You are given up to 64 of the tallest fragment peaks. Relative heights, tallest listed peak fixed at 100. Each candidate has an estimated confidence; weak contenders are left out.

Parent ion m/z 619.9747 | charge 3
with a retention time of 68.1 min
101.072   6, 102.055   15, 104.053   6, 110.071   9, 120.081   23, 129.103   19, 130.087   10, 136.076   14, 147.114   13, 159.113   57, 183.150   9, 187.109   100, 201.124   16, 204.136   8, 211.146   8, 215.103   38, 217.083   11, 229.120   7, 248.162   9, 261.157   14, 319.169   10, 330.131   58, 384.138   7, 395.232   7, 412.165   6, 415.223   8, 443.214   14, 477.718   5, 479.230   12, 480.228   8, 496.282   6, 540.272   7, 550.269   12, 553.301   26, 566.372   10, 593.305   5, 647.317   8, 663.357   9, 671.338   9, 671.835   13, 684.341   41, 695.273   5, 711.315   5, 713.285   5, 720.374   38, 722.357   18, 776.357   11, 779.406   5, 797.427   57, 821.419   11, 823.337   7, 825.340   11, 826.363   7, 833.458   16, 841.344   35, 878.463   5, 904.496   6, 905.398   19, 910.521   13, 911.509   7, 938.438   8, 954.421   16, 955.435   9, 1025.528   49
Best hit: DMHPMTQLAIGLASMNK
Probability: 0.99
Also possible: n/a
Elemental formula: C78H132N22O24S3; Theoretical neutral mass: 1856.8947 Da; Explained intensity: 30%; Bonds covered: 11 of 16; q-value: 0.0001; Protein: Citrate synthase 3, mitochondrial (CIT3, P43635); Stretches of unproven order: D1-H3, P4-T6, S14-M15
Peak assignments:
101.07	Imm-Q
104.05	Imm-M
110.07	Imm-H
129.10	y1-H2O
130.09	y1-NH3
147.11	y1
261.16	y2
384.14	b3
412.17	b7-H2O++
477.72	b8++
479.23	y4
550.27	y5
663.36	y6
695.27	b6-H2O
713.29	b6
720.37	y7
797.43	y15-H2O++
823.34	b7-H2O
833.46	y8
841.34	b7
904.50	y9
954.42	b8
Probably mixed in: DVDILMGTFTK (2+, m/z 620.32): b2 215.10, y2 248.16, b3 330.13, y3 395.23, b4 443.21, y4 496.28, y5 553.30, y6 684.34

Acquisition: The material is from Saccharomyces cerevisiae. Protease used: trypsin.